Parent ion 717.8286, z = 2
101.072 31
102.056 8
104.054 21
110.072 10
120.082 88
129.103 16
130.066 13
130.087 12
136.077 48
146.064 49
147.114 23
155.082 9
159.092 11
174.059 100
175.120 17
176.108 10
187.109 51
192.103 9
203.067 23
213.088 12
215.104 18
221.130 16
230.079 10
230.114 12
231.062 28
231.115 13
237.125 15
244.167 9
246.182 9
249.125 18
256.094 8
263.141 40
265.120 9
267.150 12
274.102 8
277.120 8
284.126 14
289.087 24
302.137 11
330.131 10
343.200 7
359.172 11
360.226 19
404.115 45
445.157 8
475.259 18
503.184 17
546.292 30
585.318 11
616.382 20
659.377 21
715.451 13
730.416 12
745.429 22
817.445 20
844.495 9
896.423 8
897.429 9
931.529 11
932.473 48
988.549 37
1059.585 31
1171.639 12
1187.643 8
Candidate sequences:
1. (ac)-MDDVDSALADNVK (99%)
Modifications: acetylation on the N-terminus; Calculated monoisotopic mass: 1433.6344 Da; Error: +5.7 ppm; Intensity explained: 40%; Bonds covered: 11 of 12; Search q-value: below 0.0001
Ions assigned: y_1 (147.114) | y_2 (246.182) | y_3 (360.226) | y_5 (546.292) | y_6 (659.377) | y_7 (730.416) | y_8 (817.445) | y_9 (932.473) | b_1 (174.059) | b_2 (289.087) | b_3 (404.115) | b_4 (503.184) | y_1-H2O (129.103) | y_1-NH3 (130.087) | y_3-NH3 (343.200) | a_1 (146.064) | int VDS-H2O (284.126) | int VDS (302.137) | int DDV (330.131) | int DDVD (445.157) | Imm-M (104.054)

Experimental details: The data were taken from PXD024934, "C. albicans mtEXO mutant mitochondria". Sample source (organism): Candida albicans. Conditions of this sample: material: isolated mitochondria; extract: FASP trypsin digest. Proteins were digested with trypsin. The peptide ions were fragmented by HCD; the mass spectrometer was LTQ Orbitrap Elite.